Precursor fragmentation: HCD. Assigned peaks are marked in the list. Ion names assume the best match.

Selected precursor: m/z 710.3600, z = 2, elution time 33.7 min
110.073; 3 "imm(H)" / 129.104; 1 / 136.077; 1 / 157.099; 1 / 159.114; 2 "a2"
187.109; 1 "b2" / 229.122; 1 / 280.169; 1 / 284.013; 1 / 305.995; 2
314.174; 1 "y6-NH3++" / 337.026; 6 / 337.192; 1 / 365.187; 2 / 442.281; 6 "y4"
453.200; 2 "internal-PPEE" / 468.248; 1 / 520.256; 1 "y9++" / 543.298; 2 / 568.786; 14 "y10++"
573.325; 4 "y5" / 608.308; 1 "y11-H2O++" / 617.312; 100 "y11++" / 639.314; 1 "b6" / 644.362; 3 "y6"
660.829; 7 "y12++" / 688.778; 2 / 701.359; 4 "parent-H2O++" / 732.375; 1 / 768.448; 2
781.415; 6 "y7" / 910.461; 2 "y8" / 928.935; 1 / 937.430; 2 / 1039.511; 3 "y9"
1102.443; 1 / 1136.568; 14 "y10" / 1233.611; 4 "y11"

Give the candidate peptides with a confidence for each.
VSPPEEHAMPIGR (confidence 0.99)

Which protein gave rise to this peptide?
Transcription factor ETV6 (ETV6, P41212), residues 322 to 334.